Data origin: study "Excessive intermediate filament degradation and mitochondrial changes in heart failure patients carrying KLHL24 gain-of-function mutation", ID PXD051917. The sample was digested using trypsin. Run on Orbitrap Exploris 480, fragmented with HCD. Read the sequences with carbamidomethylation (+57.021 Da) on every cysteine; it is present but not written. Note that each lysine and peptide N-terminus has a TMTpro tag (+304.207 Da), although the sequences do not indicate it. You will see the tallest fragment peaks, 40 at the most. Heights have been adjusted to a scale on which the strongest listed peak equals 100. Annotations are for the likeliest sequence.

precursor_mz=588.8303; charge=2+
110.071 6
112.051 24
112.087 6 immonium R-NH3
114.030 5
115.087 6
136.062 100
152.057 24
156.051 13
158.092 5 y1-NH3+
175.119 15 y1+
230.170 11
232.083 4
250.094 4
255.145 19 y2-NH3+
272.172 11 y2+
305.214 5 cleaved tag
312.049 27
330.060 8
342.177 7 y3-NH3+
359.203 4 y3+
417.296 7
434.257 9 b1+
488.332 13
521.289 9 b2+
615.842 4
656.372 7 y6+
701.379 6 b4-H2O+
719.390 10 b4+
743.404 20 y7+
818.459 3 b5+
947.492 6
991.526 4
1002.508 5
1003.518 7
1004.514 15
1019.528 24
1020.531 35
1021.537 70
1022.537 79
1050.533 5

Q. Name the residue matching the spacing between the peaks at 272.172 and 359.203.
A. The interval measures 87.031 and matches serine (S), residue mass 87.032.

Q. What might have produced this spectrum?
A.
1. ESPTVSPR 0.99

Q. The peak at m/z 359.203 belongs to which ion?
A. The signal at m/z 359.203 is annotated y3+: the last 3 residues (SPR), charge 1+.

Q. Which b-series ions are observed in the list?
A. b1, b2, b4 and b5.

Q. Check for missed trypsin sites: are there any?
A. There are none.